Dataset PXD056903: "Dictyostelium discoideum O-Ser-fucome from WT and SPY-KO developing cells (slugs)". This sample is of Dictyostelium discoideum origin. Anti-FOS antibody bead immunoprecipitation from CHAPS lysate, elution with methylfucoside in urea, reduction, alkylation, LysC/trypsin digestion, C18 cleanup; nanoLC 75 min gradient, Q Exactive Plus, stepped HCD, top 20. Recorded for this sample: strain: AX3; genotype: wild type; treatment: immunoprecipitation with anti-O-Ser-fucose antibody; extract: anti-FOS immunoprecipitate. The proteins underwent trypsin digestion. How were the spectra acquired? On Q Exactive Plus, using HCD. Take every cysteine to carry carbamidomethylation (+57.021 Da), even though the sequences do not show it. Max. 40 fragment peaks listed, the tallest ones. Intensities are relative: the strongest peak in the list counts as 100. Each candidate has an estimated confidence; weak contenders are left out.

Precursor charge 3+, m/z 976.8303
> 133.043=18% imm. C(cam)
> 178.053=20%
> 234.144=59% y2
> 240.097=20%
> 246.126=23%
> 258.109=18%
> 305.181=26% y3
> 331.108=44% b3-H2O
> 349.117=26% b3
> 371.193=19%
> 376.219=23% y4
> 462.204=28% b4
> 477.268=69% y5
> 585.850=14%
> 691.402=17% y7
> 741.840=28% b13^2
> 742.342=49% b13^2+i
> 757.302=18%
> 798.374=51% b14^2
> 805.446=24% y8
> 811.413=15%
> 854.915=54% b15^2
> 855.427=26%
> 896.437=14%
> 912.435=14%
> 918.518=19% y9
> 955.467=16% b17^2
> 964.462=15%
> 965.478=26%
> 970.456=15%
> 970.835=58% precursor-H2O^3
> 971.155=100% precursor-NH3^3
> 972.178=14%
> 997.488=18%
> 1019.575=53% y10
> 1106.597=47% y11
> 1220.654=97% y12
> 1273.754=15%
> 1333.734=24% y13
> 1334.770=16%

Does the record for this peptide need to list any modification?
Negative.

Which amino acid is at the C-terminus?
Lysine, i.e. K.

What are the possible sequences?
STCLVIAEHDNNQLLNSTLNTITAASK (firm)